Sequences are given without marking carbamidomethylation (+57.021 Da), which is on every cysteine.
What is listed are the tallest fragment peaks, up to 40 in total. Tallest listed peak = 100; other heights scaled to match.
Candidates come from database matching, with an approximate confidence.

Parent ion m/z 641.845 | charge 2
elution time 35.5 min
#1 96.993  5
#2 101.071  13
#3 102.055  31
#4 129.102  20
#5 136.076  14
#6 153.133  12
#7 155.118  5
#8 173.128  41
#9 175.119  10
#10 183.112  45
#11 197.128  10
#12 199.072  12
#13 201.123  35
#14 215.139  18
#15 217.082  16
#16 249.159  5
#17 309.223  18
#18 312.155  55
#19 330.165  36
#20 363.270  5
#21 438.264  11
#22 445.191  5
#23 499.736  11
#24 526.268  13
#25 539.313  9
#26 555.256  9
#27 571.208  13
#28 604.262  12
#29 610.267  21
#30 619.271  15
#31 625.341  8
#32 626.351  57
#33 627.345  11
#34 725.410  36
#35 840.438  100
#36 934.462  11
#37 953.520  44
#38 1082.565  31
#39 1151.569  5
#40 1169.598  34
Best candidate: LSEIDVSTEGVK(+6) [99%]
PTMs: a heavy SILAC label on K12; Chemical formula: C48[13C]6H93N13O22; Bonds covered: 9 of 11; Protein: EF-hand domain-containing protein D2 (Efhd2, Q9D8Y0); Species: Mus musculus; Order taken from the database: V6-S7, G10-V11
Annotated peaks: 102.06 [Imm-E] | 153.13 [y1] | 173.13 [a2] | 183.11 [b2-18] | 199.07 [int SE-18] | 201.12 [b2] | 217.08 [int SE] | 309.22 [y3] | 312.16 [b3-18] | 330.17 [b3] | 438.26 [y4] | 445.19 [int SEID] | 539.31 [y5] | 725.41 [y7] | 840.44 [y8] | 953.52 [y9] | 1082.57 [y10] | 1169.60 [y11]

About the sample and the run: The sample comes from Mus musculus. Conditions of this sample: medium: heavy lysine (13C6-lysine) diet. Proteins were cut into peptides with trypsin. Precursors were fragmented using HCD; instrument: Q Exactive.